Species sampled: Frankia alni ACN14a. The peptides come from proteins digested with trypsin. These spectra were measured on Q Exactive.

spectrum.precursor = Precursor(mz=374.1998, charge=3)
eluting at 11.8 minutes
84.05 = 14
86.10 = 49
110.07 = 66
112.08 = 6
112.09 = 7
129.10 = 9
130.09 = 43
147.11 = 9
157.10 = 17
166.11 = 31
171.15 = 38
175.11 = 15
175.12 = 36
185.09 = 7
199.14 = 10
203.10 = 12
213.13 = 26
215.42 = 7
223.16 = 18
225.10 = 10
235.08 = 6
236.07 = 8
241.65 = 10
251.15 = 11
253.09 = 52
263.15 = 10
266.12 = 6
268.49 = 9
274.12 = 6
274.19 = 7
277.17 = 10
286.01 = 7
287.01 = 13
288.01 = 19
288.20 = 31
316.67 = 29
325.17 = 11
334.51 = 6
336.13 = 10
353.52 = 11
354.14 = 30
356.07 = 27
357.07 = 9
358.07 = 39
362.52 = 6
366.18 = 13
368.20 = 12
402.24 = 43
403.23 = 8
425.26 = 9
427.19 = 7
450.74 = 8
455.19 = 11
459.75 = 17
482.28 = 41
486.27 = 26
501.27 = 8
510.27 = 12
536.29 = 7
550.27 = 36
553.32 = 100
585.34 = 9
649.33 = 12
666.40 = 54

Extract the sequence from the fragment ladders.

Precursor m/z 374.1998 at 3+ works out to 1119.578 Da neutral mass.

Beginning at water plus a proton (19.018), read the y ions from the C-terminus:
y1 175.12: +156.10 = R
y2 288.20: +113.08 = L/I
y3 425.26: +137.06 = H
y4 482.28: +57.02 = G
y5 553.32: +71.04 = A
y6 666.40: +113.08 = L/I
From the last y ion to the intact peptide (MH+): 454.18 = an unassigned stretch

From the N-terminus, the b series, with one proton (1.007) as its origin:
b2 203.10: +202.09 = a gap that fits A + M, or T + T (order open)
b4 455.19: +252.09 = a gap that fits D + H (order open)

Result: (202.09 Da)(252.09 Da)LAGHLR, incomplete where a mass is shown. L stands for leucine or isoleucine, which have the same mass.

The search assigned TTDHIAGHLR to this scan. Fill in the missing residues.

TT accounts for the 202.09 gap (calc. 202.095).
DH accounts for the 252.09 gap (calc. 252.086).
The peptide's calculated mass is 1119.579 Da.

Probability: 99%
Ions assigned: 175.12 y1; 288.20 y2; 425.26 y3; 213.13 y3^2; 482.28 y4; 241.65 y4^2; 553.32 y5; 277.17 y5^2; 666.40 y6; 402.24 y7^2; 268.49 y7^3; 459.75 y8^2; 510.27 y9^2; 203.10 b2; 455.19 b4; 536.29 y5-NH3; 450.74 y8-H2O^2; 501.27 y9-H2O^2; 185.09 b2-H2O; 550.27 b5-H2O; 175.11 a2; 427.19 a4; 368.20 precursor-H2O^3; 223.16 int. HI-CO; 225.10 int. DH-CO; 251.15 int. HI; 253.09 int. DH; 266.12 int. AGH; 336.13 int. TDH-H2O; 354.14 int. TDH; 366.18 int. DHI; 86.10 imm. L/I; 110.07 imm. H; 112.09 imm. R-NH3